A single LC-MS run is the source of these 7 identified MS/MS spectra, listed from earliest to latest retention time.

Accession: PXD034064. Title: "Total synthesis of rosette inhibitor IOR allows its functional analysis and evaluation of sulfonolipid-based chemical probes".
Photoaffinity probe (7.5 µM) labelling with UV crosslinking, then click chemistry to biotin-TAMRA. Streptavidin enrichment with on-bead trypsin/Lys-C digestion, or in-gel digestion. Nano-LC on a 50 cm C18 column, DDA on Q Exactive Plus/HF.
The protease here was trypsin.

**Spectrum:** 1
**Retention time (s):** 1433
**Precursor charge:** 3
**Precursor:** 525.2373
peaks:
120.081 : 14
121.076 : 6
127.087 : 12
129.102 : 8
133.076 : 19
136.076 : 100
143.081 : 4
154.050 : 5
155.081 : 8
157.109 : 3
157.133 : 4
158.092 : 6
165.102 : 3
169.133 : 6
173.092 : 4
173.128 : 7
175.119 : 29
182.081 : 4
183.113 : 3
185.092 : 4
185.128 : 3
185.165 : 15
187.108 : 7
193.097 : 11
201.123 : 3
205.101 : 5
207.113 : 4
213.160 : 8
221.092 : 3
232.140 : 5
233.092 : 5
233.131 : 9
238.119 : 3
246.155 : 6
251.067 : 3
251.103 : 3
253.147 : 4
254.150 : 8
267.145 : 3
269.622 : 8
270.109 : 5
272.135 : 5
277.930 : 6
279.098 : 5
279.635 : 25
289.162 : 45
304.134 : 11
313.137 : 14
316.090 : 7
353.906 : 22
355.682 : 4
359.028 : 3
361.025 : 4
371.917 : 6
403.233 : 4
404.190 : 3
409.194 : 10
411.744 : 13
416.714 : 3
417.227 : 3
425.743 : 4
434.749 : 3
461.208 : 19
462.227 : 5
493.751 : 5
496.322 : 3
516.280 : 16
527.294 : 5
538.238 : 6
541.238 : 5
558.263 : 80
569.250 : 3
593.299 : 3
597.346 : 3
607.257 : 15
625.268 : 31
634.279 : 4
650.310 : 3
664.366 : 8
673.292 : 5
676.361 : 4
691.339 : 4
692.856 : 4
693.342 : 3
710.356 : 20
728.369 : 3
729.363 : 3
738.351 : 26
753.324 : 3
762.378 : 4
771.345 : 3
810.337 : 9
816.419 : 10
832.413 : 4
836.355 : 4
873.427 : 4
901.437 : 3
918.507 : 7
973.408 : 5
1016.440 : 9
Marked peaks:
ion	m/z
y1 +R	175.119
y2 +N	289.162
y3 +D	404.190
y4 +G	461.208
y5 +P	558.263
y5++	279.635
y6 +D	673.292
y7 +Y	836.355
b3 +RHD	409.194
b3++	205.101
b4 +E	538.238
b4++	269.622
b5 +S	625.268
b5++	313.137
b6 +L	738.351
b8 +YD	1016.440
y1-H2O	157.109
y1-NH3	158.092
y2-NH3	272.135
y5-NH3	541.238
b5-H2O	607.257
b5-H2O++	304.134
b11-H2O++	634.279
a6	710.356
int(PG-CO)	127.087
int(PG)	155.081
int(SL-CO)	173.128
int(SL-H2O)	183.113
int(SL)	201.123
int(YD-CO)	251.103
int(DPG)	270.109
int(YD)	279.098
Y immonium	136.076
Sequence: RHDESLYDPGDNR (confidence 99%)
PTMs: none | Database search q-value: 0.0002 | Observed mass: 1572.690 Da

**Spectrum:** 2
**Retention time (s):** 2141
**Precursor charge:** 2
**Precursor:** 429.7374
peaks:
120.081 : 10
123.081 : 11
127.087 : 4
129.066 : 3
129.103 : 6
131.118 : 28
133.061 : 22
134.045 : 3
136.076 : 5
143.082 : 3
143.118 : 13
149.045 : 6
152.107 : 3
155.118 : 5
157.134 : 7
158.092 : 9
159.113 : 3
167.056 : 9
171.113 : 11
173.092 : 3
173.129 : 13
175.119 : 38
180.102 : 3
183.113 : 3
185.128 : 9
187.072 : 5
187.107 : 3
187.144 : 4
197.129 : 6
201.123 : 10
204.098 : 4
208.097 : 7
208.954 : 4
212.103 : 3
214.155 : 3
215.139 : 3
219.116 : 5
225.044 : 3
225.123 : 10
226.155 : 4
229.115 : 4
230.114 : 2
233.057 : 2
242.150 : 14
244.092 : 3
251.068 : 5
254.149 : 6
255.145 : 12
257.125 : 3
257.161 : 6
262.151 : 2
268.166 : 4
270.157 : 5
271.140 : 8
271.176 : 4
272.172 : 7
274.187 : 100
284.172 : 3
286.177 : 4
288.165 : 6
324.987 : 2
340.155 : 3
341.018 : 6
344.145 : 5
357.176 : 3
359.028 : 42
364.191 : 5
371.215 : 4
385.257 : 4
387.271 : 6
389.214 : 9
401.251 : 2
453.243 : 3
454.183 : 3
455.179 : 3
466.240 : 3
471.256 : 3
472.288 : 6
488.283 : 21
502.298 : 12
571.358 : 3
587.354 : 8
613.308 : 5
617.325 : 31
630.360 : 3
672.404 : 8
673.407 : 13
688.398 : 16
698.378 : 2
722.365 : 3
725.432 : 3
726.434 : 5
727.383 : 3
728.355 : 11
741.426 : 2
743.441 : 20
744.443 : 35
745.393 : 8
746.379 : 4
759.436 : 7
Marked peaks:
ion	m/z
y1 +R	175.119
y2 +V	274.187
y3 +D	389.214
y4 +I	502.298
y5 +D	617.325
b2 +LQ	242.150
b3 +D	357.176
y1-NH3	158.092
y2-NH3	257.161
y6-NH3	728.355
y6-H2O++	364.191
b2-NH3	225.123
a2	214.155
int(DID)	344.145
Sequence: LQDIDVR (confidence 98%)
PTMs: none | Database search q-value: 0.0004 | Protein match: 3-hydroxy-3-methylglutaryl coenzyme A reductase (PTSG_07314, F2UJ23) | Taxon: Salpingoeca rosetta | Observed mass: 857.460 Da

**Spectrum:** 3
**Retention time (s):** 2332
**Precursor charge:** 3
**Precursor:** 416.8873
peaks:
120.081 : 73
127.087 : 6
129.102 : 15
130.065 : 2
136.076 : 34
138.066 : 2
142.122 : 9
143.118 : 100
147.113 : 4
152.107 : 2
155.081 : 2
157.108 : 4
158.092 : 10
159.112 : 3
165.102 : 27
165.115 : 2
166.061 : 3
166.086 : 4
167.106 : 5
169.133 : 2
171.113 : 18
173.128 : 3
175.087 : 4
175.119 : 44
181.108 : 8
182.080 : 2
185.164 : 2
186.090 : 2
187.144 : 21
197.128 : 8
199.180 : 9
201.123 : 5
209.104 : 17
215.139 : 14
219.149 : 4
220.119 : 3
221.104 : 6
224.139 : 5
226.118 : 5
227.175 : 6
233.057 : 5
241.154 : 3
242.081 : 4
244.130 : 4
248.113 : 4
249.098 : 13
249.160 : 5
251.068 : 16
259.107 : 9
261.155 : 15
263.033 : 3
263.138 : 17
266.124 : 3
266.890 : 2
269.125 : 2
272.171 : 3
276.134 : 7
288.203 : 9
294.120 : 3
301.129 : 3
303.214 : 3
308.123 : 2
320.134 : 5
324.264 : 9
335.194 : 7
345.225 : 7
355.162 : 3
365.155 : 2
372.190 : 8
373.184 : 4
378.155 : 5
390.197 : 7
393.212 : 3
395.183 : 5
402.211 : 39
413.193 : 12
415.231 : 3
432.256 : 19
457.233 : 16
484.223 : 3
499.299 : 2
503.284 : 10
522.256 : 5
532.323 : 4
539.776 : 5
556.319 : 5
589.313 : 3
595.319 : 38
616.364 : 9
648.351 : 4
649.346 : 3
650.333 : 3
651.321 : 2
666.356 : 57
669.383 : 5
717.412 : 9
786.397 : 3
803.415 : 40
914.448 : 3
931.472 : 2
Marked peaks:
ion	m/z
y1 +R	175.119
y2 +L	288.203
y3 +G	345.225
y4 +S	432.256
y5 +Y	595.319
y6 +A	666.356
y7 +H	803.415
y7++	402.211
y8 +Q	931.472
y9++ +F	539.776
y10++ +V	589.313
b2 +AV	171.113
y1-H2O	157.108
y1-NH3	158.092
y4-NH3	415.231
y6-H2O	648.351
y8-NH3	914.448
y8-H2O++	457.233
a2	143.118
int(HA-CO)	181.108
int(HA)	209.104
int(QH)	266.124
int(FQ)	276.134
int(YSG)	308.123
int(FQH)	413.193
F immonium	120.081
Y immonium	136.076
Sequence: AVFQHAYSGLR (confidence 99%)
PTMs: none | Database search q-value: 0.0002 | Protein match: Uncharacterized protein (PTSG_07949, F2UGT0) | Taxon: Salpingoeca rosetta | Observed mass: 1247.640 Da

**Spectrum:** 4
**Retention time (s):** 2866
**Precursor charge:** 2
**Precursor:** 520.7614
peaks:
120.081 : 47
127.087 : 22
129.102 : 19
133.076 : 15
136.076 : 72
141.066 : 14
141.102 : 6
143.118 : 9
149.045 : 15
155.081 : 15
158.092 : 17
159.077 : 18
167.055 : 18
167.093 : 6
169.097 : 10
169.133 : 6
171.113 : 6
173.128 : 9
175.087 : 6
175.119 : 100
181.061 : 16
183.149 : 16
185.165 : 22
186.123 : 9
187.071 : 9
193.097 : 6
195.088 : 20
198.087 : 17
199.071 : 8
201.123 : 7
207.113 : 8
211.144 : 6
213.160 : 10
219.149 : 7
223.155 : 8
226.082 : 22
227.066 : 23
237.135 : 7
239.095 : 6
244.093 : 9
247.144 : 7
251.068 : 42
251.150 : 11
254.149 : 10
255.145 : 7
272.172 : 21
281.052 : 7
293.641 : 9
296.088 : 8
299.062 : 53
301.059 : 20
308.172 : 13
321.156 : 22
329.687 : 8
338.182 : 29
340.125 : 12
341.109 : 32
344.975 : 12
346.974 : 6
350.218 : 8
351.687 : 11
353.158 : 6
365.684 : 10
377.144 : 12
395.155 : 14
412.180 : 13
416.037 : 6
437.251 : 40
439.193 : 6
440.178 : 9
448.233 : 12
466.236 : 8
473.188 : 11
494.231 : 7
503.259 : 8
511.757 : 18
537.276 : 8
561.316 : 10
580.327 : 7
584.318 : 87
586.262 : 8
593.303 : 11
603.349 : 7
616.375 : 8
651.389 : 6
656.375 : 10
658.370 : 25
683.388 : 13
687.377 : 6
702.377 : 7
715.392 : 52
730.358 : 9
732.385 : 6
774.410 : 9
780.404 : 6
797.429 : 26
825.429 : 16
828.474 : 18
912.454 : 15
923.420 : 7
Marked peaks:
ion	m/z
y1 +R	175.119
y2 +Y	338.182
y3 +V	437.251
y4 +F	584.318
y5 +V	683.388
y6 +N	797.429
y7 +D	912.454
b2 +QD	244.093
y1-NH3	158.092
y2-NH3	321.156
y6-NH3	780.404
b2-H2O	226.082
b2-NH3	227.066
b3-H2O	340.125
b3-NH3	341.109
b4-H2O	439.193
b4-NH3	440.178
b5-H2O	586.262
prec-H2O++	511.757
F immonium	120.081
Y immonium	136.076
Sequence: QDNVFVYR (confidence 99%)
PTMs: none | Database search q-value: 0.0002 | Protein match: DNA replication licensing factor MCM5 (PTSG_07071, F2UDZ1) | Taxon: Salpingoeca rosetta | Observed mass: 1039.508 Da

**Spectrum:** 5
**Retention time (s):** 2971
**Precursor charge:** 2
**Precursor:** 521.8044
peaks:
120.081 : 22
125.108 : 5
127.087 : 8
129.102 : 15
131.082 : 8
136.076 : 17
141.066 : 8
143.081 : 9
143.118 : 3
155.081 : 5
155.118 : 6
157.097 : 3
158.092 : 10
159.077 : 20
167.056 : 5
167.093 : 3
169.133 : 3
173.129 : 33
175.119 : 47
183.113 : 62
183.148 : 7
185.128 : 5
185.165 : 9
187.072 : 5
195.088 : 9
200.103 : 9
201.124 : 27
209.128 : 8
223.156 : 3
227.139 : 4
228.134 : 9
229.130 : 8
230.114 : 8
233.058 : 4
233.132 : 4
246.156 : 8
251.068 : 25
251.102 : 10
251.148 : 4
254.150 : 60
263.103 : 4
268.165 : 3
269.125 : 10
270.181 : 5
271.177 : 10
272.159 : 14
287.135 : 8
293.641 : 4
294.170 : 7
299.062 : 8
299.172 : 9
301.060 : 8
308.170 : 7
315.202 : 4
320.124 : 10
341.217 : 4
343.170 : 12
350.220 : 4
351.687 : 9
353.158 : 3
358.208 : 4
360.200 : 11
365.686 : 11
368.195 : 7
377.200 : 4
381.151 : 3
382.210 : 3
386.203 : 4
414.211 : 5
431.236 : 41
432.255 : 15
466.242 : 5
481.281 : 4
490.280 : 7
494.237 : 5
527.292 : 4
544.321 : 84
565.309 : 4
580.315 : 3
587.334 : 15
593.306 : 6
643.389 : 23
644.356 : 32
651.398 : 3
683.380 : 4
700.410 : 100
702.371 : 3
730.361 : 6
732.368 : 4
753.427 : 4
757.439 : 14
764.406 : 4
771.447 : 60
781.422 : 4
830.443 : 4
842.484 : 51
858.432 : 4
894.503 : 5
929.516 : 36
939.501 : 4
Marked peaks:
ion	m/z
y1 +R	175.119
y2 +A	246.156
y3 +N	360.200
y4 +A	431.236
y5 +L	544.321
y6 +V	643.389
y7 +G	700.410
y8 +A	771.447
y9 +A	842.484
y10 +S	929.516
b2 +LS	201.124
b3 +A	272.159
y1-NH3	158.092
y2-NH3	229.130
y3-NH3	343.170
y4-NH3	414.211
y5-NH3	527.292
y7-NH3	683.380
b2-H2O	183.113
b3-H2O	254.150
b5-H2O	382.210
b6-H2O	481.281
a2	173.129
int(GV-CO)	129.102
int(SA-CO)	131.082
int(SA-H2O)	141.066
int(AA)	143.081
int(GV)	157.097
int(SA)	159.077
int(LA)	185.128
int(AAG)	200.103
int(AGV)	228.134
int(SAA)	230.114
int(GVL)	270.181
int(SAAG)	287.135
int(LAN)	299.172
int(AGVL)	341.217
Sequence: LSAAGVLANAR (confidence 99%)
PTMs: none | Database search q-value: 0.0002 | Protein match: SYO1-like TPR repeats domain-containing protein (PTSG_09496, F2UL63) | Taxon: Salpingoeca rosetta | Observed mass: 1041.594 Da

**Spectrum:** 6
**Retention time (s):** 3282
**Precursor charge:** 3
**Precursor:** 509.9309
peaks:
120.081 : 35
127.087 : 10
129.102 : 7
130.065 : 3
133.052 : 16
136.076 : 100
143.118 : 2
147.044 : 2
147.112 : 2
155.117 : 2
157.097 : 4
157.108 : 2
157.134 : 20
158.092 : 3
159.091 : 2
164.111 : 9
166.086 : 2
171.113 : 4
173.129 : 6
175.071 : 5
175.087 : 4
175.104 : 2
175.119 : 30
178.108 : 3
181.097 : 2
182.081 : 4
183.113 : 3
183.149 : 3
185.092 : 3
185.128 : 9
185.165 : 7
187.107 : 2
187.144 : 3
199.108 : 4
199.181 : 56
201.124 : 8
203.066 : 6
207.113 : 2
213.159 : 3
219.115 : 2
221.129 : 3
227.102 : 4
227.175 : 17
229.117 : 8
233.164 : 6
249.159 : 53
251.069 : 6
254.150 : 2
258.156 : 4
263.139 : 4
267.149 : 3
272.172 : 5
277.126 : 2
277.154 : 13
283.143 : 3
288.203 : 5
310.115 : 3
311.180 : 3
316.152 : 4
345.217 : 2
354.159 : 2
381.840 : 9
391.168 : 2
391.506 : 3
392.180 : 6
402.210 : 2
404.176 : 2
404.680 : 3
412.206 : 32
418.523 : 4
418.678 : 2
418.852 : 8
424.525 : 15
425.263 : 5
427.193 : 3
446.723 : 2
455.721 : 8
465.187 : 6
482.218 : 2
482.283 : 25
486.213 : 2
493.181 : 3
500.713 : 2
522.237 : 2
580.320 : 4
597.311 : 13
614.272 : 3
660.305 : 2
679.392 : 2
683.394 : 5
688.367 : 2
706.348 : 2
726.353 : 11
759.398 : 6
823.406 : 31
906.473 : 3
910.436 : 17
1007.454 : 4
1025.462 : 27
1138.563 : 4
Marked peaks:
ion	m/z
y1 +R	175.119
y2 +I	288.203
y3 +H	425.263
y4 +G	482.283
y5 +D	597.311
y6 +E	726.353
y7 +P	823.406
y7++	412.206
y8 +S	910.436
y8++	455.721
y9 +D	1025.462
b2 +LL	227.175
y1-H2O	157.108
y1-NH3	158.092
y9-H2O	1007.454
a2	199.181
int(SP-CO)	157.097
int(DS-CO)	175.071
int(SP)	185.092
int(PE-CO)	199.108
int(LD-CO)	201.124
int(DS)	203.066
int(PE)	227.102
int(LD)	229.117
int(LY-CO)	249.159
int(LY)	277.154
int(DGH)	310.115
int(LDS)	316.152
int(YLD)	392.180
Y immonium	136.076
Sequence: LLYLDSPEDGHIR (confidence 99%)
PTMs: none | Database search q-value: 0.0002 | Observed mass: 1526.771 Da

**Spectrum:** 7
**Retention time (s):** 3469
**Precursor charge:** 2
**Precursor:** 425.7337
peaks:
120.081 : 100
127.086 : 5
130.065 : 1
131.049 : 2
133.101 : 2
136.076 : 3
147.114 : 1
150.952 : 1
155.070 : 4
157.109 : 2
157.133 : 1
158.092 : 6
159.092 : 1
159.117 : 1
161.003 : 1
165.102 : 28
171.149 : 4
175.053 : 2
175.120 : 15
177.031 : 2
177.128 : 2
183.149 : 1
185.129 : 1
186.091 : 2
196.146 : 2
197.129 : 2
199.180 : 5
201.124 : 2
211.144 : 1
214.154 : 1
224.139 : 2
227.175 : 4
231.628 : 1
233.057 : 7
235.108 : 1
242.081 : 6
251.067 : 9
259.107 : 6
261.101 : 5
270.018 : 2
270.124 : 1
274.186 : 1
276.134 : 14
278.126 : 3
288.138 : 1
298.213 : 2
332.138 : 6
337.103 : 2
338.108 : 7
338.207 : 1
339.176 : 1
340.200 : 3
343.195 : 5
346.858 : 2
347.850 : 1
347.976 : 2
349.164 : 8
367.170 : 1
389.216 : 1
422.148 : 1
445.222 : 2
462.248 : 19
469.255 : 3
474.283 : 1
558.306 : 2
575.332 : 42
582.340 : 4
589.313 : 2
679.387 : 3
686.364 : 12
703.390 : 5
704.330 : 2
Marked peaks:
ion	m/z
y1 +R	175.120
y2 +C	278.126
y3 +A	349.164
y4 +L	462.248
y4++	231.628
y5 +L	575.332
y6 +Q	703.390
b2 +FQ	276.134
b3 +L	389.216
y1-H2O	157.109
y1-NH3	158.092
y2-NH3	261.101
y3-NH3	332.138
y4-NH3	445.222
y5-NH3	558.306
y6-NH3	686.364
b2-NH3	259.107
int(LA-CO)	157.133
int(AC)	175.053
int(LA)	185.129
int(LL-CO)	199.180
int(LL)	227.175
int(LAC)	288.138
int(LLA)	298.213
F immonium	120.081
Sequence: FQLLACR (confidence 90%)
Protein match: ubiquitinyl hydrolase 1 (PTSG_09392, F2UMH7) | Taxon: Salpingoeca rosetta | Observed mass: 849.453 Da